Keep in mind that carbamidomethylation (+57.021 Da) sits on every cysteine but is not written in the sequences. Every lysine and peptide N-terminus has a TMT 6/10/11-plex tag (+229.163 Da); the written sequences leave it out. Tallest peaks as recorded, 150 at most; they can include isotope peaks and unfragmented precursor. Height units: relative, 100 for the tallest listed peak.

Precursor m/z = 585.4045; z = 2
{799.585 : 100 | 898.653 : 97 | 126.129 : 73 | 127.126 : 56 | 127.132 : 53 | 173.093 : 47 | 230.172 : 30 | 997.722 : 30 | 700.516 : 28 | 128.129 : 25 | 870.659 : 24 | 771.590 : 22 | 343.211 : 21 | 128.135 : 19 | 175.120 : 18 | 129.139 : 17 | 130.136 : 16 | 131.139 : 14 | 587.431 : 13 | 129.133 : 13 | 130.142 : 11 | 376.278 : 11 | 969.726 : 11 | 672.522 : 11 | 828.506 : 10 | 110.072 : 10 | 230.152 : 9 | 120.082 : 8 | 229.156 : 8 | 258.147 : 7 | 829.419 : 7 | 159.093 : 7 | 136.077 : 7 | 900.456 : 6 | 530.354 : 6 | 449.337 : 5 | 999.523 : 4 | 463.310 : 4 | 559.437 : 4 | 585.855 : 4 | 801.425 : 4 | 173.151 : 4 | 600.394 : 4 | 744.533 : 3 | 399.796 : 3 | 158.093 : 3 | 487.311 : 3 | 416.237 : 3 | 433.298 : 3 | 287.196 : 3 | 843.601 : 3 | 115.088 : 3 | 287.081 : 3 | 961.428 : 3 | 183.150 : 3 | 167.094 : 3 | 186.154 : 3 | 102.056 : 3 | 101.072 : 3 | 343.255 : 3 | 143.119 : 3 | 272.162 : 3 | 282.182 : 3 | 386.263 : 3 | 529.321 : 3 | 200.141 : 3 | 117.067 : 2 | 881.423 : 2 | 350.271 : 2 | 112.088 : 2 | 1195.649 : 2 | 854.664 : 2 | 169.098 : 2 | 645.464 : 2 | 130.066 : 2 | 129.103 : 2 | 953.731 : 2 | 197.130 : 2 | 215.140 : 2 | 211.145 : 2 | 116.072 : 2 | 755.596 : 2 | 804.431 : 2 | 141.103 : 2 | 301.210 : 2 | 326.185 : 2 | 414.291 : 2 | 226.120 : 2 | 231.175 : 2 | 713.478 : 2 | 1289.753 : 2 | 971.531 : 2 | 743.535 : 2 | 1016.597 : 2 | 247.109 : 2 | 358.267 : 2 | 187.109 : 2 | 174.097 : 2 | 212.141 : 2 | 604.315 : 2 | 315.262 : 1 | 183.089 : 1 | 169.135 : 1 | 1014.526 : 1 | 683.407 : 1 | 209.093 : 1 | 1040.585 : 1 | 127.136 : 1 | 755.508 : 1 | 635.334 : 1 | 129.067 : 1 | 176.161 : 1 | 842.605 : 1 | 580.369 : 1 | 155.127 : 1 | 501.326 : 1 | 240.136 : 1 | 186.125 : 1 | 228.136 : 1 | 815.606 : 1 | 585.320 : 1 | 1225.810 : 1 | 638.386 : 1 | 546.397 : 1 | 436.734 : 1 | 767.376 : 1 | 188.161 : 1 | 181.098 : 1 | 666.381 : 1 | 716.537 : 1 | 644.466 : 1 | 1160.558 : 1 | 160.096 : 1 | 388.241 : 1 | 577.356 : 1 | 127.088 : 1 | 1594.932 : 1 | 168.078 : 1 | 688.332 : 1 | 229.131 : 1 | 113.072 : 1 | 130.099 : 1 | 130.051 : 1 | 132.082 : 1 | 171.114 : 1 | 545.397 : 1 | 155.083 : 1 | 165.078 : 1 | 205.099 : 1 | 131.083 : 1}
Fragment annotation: 173.093 y2 | 272.162 y3 | 587.431 b1 | 700.516 b2 | 799.585 b3 | 898.653 b4 | 997.722 b5 | 155.083 y2-H2O | 559.437 a1 | 672.522 a2 | 771.590 a3 | 870.659 a4 | 969.726 a5 | 169.135 internal-VP-CO | 197.130 internal-VP | 230.172 cleaved tag | 126.129 reporter ion | 127.126 reporter ion | 127.132 reporter ion | 127.136 reporter ion | 128.129 reporter ion | 128.135 reporter ion | 129.133 reporter ion | 129.139 reporter ion | 130.136 reporter ion | 130.142 reporter ion | 131.139 reporter ion | 174.097 y2 M+1 | 231.175 cleaved tag M+1
Peptide: KIVVVPG
Est. probability: 0.75
Runners-up: -
Measured neutral mass: 1168.794 Da

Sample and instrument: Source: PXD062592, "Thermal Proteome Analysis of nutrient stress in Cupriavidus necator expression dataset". The sample comes from Cupriavidus necator H16. The sample: strain: H16; material: cells. The proteins were cleaved with trypsin. The instrument used was Q Exactive. Where isotope peaks gave a fragment's charge, it was converted to its singly charged m/z.